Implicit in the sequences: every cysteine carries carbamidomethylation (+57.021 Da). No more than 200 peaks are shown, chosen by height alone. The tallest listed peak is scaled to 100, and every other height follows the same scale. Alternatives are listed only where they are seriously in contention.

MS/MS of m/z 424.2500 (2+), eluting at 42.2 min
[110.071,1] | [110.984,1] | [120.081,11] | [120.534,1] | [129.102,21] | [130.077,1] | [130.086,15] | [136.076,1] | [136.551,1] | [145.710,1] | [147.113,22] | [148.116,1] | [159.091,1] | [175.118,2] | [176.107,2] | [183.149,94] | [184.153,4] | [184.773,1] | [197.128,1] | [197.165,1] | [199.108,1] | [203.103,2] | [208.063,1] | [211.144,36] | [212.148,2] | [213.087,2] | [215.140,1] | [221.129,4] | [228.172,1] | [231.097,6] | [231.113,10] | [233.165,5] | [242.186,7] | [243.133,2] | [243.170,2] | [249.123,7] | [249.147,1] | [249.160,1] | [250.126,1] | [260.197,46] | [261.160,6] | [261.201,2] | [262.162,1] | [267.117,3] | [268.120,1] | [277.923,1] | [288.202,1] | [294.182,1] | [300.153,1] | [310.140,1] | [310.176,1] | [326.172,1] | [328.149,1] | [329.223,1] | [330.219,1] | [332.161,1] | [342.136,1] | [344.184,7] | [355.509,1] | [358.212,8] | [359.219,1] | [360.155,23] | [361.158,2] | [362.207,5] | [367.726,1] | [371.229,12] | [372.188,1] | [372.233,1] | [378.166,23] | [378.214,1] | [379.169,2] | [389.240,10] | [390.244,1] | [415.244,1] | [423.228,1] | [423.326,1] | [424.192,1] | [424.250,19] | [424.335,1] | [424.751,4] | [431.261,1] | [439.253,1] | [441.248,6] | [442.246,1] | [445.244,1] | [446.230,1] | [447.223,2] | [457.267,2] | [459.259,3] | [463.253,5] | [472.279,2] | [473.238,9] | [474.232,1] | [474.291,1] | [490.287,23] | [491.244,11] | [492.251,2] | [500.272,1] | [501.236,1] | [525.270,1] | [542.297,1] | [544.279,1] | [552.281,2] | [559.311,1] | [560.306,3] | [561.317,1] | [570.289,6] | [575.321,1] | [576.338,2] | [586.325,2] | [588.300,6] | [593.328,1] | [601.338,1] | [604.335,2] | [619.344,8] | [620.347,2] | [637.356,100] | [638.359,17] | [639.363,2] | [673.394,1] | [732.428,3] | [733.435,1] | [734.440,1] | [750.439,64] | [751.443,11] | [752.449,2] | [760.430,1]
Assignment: PLFTELK, confident
Elemental formula: C41H66N8O11
Theoretical neutral mass: 846.4851 Da
Mass error: +0.4 ppm
Matched intensity: 90%
Bonds covered: 6 of 6
Protein match: Serine/threonine-protein kinase VRK1 (VRK1, Q99986)
Neutral mass: 846.485 Da
Residues whose order the peaks leave open: none
Explained peaks:
m/z 637.356: y5
m/z 183.149: a2
m/z 750.439: y6
m/z 260.197: y2
m/z 211.144: b2
m/z 378.166: int(FTE)
m/z 490.287: y4
m/z 360.155: int(FTE-H2O)
m/z 147.113: y1
m/z 129.102: y1-H2O
m/z 424.250: precursor++
m/z 638.359: y5 isotope
m/z 130.086: y1-NH3
m/z 371.229: y3-H2O
m/z 751.443: y6 isotope
m/z 120.081: imm. F
m/z 231.113: int(FT-H2O)
m/z 389.240: y3
m/z 619.344: y5-H2O
m/z 358.212: b3
m/z 344.184: int(TEL)
m/z 242.186: y2-H2O
m/z 249.123: int(FT)
m/z 588.300: b5
m/z 441.248: b4-H2O
m/z 231.097: int(TE)
m/z 261.160: int(LF)
m/z 570.289: b5-H2O
m/z 233.165: int(LF-CO)
m/z 362.207: int(LFT)
m/z 221.129: int(FT-CO)
m/z 184.153: a2 isotope
m/z 424.751: precursor++ isotope
m/z 459.259: b4
m/z 732.428: y6-H2O
m/z 560.306: a5
m/z 752.449: y6 2nd isotope
m/z 261.201: y2 isotope
m/z 213.087: int(TE-H2O)
m/z 243.133: int(EL)
m/z 379.169: int(FTE) isotope
m/z 639.363: y5 2nd isotope
m/z 243.170: y2-NH3
m/z 472.279: y4-H2O
m/z 361.158: int(FTE-H2O) isotope
m/z 212.148: b2 isotope
m/z 203.103: int(TE-CO)
m/z 620.347: y5-H2O isotope
m/z 415.244: precursor-H2O++
m/z 372.233: y3-H2O isotope
m/z 326.172: int(TEL-H2O)
m/z 390.244: y3 isotope
m/z 215.140: int(EL-CO)
m/z 250.126: int(FT) isotope
m/z 330.219: a3
m/z 310.176: y5-H2O++
m/z 733.435: y6-H2O isotope
m/z 262.162: int(LF) isotope
m/z 359.219: b3 isotope
m/z 148.116: y1 isotope

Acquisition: Sampled organism(s): Homo sapiens. Fragmentation method: HCD.